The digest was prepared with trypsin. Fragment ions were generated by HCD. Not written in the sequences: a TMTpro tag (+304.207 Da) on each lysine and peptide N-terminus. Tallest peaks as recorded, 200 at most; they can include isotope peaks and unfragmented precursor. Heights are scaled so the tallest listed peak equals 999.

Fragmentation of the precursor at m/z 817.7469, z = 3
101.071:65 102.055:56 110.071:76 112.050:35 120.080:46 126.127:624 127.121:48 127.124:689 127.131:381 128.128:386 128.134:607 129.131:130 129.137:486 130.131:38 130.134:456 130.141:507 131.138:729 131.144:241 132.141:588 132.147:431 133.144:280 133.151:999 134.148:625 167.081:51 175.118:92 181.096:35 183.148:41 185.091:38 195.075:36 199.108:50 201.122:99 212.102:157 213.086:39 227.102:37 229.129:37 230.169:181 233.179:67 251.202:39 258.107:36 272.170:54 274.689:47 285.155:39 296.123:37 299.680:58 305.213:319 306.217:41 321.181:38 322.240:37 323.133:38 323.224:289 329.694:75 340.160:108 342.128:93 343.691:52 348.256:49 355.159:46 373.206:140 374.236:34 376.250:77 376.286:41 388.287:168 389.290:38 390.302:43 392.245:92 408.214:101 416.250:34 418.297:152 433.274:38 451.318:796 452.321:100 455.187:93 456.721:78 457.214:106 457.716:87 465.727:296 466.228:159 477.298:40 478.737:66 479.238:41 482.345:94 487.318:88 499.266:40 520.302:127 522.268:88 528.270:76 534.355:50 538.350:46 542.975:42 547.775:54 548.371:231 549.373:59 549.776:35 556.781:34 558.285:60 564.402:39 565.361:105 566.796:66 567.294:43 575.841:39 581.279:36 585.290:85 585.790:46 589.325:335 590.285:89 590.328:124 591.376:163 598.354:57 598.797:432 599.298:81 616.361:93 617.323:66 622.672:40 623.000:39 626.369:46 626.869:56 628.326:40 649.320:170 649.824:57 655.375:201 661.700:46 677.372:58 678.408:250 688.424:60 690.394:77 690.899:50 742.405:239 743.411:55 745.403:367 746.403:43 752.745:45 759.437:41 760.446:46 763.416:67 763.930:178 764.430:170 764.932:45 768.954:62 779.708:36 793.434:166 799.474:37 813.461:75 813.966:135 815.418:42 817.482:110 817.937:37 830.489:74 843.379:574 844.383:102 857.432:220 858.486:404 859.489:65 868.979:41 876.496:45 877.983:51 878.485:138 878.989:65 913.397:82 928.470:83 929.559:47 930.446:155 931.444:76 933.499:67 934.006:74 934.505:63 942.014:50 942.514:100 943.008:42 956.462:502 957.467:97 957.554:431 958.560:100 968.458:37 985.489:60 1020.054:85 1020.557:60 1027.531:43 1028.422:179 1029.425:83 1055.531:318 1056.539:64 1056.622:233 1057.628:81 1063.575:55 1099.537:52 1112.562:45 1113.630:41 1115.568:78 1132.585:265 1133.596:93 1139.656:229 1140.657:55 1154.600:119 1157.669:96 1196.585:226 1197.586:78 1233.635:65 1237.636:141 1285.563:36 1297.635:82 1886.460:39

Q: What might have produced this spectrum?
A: LS(+79.97)EEIVVTPNQDSGM(+15.99)K
Confidence: 98%

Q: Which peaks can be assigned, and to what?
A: 101.071 Q immonium, 102.055 E immonium, 126.127 tag reporter, 127.121 tag reporter, 127.124 tag reporter, 127.131 tag reporter, 128.128 tag reporter, 128.134 tag reporter, 129.131 tag reporter, 129.137 tag reporter, 130.131 tag reporter, 130.134 tag reporter, 130.141 tag reporter, 131.138 tag reporter, 131.144 tag reporter, 132.141 tag reporter, 132.147 tag reporter, 133.144 tag reporter, 133.151 tag reporter, 134.148 tag reporter, 181.096 internal-TP-H2O, 199.108 internal-TP, 201.122 internal-VT, 212.102 internal-PN, 299.680 y2²⁺, 305.213 cleaved tag, 306.217 cleaved tag iso1, 340.160 internal-PNQ, 390.302 a1, 418.297 b1, 451.318 y1, 452.321 y1 iso1, 455.187 internal-PNQD, 487.318 b2-H3PO4, 534.355 y2-CH4SO, 566.796 y8-CH4SO²⁺, 567.294 y8-CH4SO²⁺ iso1, 585.290 b2, 590.285 y8-NH3²⁺, 591.376 y3-CH4SO, 598.354 y2, 598.797 y8²⁺, 599.298 y8²⁺ iso1, 616.361 b3-H3PO4, 617.323 y9-CH4SO²⁺, 649.320 y9²⁺, 649.824 y9²⁺ iso1, 655.375 y3, 678.408 y4-CH4SO, 742.405 y4, 743.411 y4 iso1, 745.403 b4-H3PO4, 746.403 b4-H3PO4 iso1, 793.434 y5-CH4SO, 843.379 b4, 844.383 b4 iso1, 857.432 y5, 858.486 b5-H3PO4, 859.489 b5-H3PO4 iso1, 928.470 a5, 956.462 b5, 957.467 b5 iso1, 957.554 b6-H3PO4, 958.560 b6-H3PO4 iso1, 968.458 y6-NH3, 985.489 y6, 1027.531 a6, 1055.531 b6, 1056.539 b6 iso1, 1056.622 b7-H3PO4, 1057.628 b7-H3PO4 iso1, 1099.537 y7, 1132.585 y8-CH4SO, 1133.596 y8-CH4SO iso1, 1154.600 b7, 1157.669 b8-H3PO4, 1196.585 y8, 1197.586 y8 iso1, 1233.635 y9-CH4SO, 1237.636 b8-H2O, 1297.635 y9

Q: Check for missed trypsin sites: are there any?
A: Missed cleavages: none.

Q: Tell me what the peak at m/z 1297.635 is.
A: Peak at m/z 1297.635, assigned y9: the last 9 residues (TPNQDSGMK), charge 1+.

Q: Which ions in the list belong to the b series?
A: b1, b2, b4, b5, b6 and b7.